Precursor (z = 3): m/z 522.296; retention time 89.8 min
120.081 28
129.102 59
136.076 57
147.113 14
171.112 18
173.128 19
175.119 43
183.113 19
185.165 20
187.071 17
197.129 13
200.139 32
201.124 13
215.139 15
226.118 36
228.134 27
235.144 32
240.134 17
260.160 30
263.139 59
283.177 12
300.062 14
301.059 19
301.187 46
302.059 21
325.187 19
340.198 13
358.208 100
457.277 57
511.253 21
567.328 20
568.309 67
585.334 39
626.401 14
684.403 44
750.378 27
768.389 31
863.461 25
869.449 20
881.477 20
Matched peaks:
147.113	y1+
301.187	y3+
358.208	y4+
457.277	y5+
585.334	y6+
684.403	y7+
768.389	b7+
881.477	b8+
129.102	y1-H2O+
283.177	y3-H2O+
340.198	y4-H2O+
568.309	y6-NH3+
240.134	b2-H2O+
750.378	b7-H2O+
863.461	b8-H2O+
187.071	GE internal
200.139	QV-CO internal
226.118	PQ internal
228.134	QV internal
325.187	PQV internal
511.253	PQVGE internal
Best candidate: EKPQVGEIVQVGPGK
How sure: almost certain, 99%
Not ruled out: none close
Mods: none; Calculated monoisotopic mass: 1563.8621 Da; Intensity explained: 60%; Cleavages seen: 7 of 14; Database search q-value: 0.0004; Precursor neutral mass: 1563.866 Da

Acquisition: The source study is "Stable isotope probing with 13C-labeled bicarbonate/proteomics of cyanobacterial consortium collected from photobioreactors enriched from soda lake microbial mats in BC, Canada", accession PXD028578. The specimen is from Phormidium sp. OSCR. Sample conditions: material: cell pellet; treatment: 13C-bicarbonate (2% 13C); setting: stirred photobioreactor, 16:8 h light:dark. Digestion of the proteins employed trypsin. Acquisition details: instrument Q Exactive, fragmentation HCD.